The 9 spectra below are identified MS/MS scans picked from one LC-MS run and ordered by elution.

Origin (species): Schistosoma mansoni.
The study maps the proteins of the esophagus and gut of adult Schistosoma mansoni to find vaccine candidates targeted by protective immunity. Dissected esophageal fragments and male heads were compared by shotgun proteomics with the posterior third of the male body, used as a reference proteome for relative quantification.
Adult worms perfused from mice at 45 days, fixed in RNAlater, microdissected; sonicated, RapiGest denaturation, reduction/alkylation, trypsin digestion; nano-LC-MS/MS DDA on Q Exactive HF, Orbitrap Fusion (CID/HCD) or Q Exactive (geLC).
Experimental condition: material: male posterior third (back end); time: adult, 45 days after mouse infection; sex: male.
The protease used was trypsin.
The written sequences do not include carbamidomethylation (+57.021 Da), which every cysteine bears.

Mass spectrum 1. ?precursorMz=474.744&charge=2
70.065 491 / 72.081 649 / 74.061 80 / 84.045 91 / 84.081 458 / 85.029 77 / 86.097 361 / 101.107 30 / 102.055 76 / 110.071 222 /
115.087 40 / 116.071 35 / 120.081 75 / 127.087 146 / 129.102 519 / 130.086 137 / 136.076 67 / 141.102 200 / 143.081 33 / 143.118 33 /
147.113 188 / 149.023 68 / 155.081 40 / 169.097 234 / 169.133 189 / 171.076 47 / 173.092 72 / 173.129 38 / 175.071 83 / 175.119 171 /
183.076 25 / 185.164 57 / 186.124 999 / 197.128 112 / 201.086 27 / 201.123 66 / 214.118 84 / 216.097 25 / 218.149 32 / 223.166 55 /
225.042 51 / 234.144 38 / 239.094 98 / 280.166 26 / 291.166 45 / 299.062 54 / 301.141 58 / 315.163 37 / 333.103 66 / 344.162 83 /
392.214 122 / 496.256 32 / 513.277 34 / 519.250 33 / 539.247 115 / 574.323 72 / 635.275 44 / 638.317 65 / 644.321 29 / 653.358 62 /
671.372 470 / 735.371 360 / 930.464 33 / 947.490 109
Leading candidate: NVPVM(ox)TGSK (0.99)
Matched peaks:
147.113 y1
234.144 y2
291.166 y3
392.214 y4
539.247 y5
638.317 y6
735.371 y7
214.118 b2
129.102 y1-H2O
130.086 y1-NH3
671.372 y7-CH4SO
186.124 a2
344.162 internal-PVM(ox)
70.065 imm. P
72.081 imm. V
74.061 imm. T
84.081 imm. K-NH3
101.107 imm. K

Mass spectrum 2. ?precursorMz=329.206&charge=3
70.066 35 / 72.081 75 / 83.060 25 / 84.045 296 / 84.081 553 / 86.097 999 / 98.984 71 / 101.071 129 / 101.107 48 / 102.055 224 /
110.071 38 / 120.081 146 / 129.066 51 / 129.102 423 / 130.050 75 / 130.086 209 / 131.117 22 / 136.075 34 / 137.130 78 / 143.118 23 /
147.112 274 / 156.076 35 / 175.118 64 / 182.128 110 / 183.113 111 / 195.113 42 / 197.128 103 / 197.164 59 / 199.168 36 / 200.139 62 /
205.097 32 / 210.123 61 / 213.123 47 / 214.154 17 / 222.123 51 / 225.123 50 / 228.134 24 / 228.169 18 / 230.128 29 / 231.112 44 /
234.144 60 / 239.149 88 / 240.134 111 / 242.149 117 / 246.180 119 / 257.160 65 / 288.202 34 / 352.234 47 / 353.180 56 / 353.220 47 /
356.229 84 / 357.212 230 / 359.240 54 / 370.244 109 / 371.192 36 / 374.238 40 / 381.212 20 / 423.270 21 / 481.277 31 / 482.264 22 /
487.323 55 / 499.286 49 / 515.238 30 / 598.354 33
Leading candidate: KQLEIQVK (0.99)
Matched peaks:
147.112 y1
246.180 y2
374.238 y3
487.323 y4
257.160 b2
370.244 b3
499.286 b4
129.102 y1-H2O
130.086 y1-NH3
228.169 y2-H2O
356.229 y3-H2O
357.212 y3-NH3
598.354 y5-H2O
239.149 b2-H2O
240.134 b2-NH3
120.081 b2-H2O^2+
352.234 b3-H2O
353.220 b3-NH3
481.277 b4-H2O
482.264 b4-NH3
101.107 a1
200.139 internal-QV-CO
214.154 internal-QL-CO
228.134 internal-QV
242.149 internal-QL
353.180 internal-QLE-H2O
371.192 internal-QLE
72.081 imm. V
84.045 imm. E-H2O
84.081 imm. K-NH3
86.097 imm. L/I
101.071 imm. Q
102.055 imm. E

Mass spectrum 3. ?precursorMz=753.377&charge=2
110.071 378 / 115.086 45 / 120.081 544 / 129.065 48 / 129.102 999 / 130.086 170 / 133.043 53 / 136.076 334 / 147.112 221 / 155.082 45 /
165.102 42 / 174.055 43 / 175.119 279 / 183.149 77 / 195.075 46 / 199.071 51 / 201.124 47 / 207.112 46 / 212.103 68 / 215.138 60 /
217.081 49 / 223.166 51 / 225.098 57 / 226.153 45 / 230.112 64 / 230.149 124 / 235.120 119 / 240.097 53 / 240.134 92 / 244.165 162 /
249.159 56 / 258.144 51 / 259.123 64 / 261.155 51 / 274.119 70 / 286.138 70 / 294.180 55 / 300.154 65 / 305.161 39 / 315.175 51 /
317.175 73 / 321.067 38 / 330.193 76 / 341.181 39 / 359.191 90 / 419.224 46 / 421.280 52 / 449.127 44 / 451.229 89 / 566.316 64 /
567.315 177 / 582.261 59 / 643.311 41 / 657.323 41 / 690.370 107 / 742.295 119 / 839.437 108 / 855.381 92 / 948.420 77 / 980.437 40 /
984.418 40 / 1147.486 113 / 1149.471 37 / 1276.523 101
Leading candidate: HPIFGDPSDAPQPK (0.90)
Matched peaks:
147.112 y1
244.165 y2
839.437 y8
235.120 b2
129.102 y1-H2O
130.086 y1-NH3
226.153 y2-H2O
330.193 b3-H2O
948.420 b9-H2O
110.071 imm. H
120.081 imm. F

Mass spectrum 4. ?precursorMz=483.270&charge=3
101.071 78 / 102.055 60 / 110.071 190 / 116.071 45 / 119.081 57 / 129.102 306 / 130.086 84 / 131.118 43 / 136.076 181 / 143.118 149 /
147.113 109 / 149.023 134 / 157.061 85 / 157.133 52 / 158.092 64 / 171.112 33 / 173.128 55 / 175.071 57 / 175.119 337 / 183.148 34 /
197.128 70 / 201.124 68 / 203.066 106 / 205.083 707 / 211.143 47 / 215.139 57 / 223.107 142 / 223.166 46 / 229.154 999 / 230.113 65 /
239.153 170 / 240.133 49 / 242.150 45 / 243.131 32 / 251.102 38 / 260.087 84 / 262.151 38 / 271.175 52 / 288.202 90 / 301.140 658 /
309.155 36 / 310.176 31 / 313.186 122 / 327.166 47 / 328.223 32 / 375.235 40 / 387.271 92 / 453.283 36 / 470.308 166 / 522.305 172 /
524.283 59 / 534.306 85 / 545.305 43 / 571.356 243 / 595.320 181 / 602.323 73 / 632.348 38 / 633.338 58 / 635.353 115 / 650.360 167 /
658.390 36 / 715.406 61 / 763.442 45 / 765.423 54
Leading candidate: TQKLENVTM(ox)VLR (0.90)
Matched peaks:
175.119 y1
288.202 y2
387.271 y3
534.306 y4
635.353 y5
230.113 b2
158.092 y1-NH3
271.175 y2-NH3
470.308 y4-CH4SO
571.356 y5-CH4SO
453.283 b4-H2O
101.071 imm. Q
102.055 imm. E

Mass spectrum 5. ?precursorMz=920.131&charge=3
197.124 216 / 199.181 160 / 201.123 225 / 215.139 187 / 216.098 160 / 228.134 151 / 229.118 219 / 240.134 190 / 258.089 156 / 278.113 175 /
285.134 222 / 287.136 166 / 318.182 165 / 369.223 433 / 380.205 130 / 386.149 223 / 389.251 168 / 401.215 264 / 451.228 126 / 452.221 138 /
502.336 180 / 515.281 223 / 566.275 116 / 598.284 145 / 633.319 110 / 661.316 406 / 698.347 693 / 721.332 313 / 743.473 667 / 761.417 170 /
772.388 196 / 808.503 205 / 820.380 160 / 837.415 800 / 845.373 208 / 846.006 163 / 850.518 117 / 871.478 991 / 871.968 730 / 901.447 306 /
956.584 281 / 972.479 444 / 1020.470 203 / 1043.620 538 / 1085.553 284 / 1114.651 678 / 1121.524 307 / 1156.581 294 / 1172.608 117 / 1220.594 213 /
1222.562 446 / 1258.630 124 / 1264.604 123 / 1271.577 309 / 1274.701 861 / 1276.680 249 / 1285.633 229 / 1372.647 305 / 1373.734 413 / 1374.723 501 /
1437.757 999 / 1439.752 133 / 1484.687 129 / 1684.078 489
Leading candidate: KETINNHPCQVYCASNVQIITLR (0.90)
Matched peaks:
389.251 y3
502.336 y4
743.473 y6
956.584 y8
1043.620 y9
1114.651 y10
1274.701 y11
1437.757 y12
837.415 b7
1222.562 b10
661.316 b11^2+
1484.687 b12
240.134 b2-H2O
820.380 b7-NH3
386.149 internal-PCQ

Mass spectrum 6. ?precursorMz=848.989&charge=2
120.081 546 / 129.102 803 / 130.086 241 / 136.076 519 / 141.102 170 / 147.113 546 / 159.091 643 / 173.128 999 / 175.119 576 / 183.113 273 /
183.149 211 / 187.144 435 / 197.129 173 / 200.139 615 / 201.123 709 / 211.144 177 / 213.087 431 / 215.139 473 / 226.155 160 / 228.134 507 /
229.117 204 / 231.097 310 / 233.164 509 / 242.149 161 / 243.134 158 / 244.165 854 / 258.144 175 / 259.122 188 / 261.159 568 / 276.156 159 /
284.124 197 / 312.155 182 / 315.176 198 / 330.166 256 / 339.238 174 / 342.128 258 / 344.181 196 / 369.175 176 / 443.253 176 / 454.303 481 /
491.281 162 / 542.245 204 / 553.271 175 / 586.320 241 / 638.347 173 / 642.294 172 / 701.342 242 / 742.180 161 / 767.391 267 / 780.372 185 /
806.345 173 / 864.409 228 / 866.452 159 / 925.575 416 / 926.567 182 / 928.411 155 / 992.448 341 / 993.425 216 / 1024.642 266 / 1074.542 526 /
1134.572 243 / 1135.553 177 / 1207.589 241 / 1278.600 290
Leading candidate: TVETELVTEIKPIPK (0.99)
Matched peaks:
147.113 y1
244.165 y2
454.303 y4
925.575 y8
1024.642 y9
201.123 b2
330.166 b3
129.102 y1-H2O
130.086 y1-NH3
226.155 y2-H2O
339.238 y3-H2O
183.113 b2-H2O
312.155 b3-H2O
542.245 b5-H2O
173.128 a2
344.181 internal-TEL
443.253 internal-TELV

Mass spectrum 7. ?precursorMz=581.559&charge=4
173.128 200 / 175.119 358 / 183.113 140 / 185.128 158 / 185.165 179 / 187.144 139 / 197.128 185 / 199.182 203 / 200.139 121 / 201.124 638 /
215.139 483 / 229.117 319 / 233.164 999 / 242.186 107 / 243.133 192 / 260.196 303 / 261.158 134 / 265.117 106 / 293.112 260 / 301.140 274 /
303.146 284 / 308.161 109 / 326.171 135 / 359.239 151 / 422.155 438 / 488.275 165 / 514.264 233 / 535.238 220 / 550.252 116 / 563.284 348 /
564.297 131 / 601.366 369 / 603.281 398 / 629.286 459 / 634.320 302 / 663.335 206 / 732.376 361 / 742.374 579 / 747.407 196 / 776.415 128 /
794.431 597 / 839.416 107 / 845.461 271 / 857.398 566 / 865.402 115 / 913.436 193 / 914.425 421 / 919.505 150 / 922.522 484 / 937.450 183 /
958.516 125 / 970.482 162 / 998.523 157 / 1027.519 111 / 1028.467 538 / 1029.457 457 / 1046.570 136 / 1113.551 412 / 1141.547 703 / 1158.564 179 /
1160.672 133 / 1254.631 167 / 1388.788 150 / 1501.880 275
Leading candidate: FIDLREDLDGNIKYEELIK (0.90)
Matched peaks:
260.196 y2
187.144 y3^2+
794.431 y6
922.522 y7
261.158 b2
242.186 y2-H2O
776.415 y6-H2O
233.164 a2

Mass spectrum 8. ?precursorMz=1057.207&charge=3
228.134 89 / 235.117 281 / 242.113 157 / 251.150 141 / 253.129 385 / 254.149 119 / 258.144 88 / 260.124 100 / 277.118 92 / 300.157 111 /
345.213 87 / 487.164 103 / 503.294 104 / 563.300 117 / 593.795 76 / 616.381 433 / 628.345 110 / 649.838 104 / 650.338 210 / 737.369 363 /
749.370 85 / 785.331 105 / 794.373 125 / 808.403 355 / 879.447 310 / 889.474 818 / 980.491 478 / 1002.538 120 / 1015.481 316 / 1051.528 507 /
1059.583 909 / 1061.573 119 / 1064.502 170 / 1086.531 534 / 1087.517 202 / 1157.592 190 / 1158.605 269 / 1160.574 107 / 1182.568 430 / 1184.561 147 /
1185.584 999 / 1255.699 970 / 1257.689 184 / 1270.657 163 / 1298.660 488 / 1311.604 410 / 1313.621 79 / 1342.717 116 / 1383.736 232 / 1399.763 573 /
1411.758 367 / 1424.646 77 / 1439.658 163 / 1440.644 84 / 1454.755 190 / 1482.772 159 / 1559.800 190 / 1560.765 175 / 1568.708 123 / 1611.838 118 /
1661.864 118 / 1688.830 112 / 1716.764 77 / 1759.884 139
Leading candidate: SRLPGGSSSGEAVLLAQCGSPVGIGTDIAGSIR (0.90)
Matched peaks:
503.294 y5
616.381 y6
889.474 y9
1059.583 y11
1255.699 y13
628.345 y13^2+
1342.717 y14
1399.763 y15
1559.800 y16
1015.481 b11
1086.531 b12
1185.584 b13
1298.660 b14
649.838 b14^2+
1411.758 b15
1482.772 b16
1454.755 y31-H2O^2+
1160.574 b25-H2O^2+
1157.592 a13
1051.528 p-NH3^3+
228.134 internal-GIG
242.113 internal-GSP
254.149 internal-PVG
258.144 internal-GSI
300.157 internal-EAV
1158.605 a13 M+1

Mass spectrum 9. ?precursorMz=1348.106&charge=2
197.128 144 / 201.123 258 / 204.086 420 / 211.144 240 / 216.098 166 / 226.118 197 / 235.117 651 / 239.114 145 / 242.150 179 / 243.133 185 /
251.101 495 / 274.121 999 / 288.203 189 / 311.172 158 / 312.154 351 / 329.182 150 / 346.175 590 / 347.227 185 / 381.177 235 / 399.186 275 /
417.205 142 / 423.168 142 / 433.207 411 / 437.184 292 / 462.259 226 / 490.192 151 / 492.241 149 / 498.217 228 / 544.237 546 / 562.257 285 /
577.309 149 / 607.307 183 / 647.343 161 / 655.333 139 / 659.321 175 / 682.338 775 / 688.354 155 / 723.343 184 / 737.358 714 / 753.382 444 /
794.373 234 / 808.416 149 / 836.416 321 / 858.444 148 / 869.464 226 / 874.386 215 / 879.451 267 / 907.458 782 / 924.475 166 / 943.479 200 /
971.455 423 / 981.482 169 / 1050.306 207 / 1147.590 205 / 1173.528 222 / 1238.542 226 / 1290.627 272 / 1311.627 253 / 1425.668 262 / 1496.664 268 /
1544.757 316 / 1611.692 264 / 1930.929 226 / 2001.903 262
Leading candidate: ESISYLQSLDAWESDAM(ox)AGYDTVK (0.90)
Matched peaks:
347.227 y3
462.259 y4
682.338 y6
753.382 y7
971.455 y9
1173.528 y11
417.205 b4
607.307 y5-H2O
836.416 y8-CH4SO
907.458 y9-CH4SO
312.154 b3-H2O
399.186 b4-H2O
562.257 b5-H2O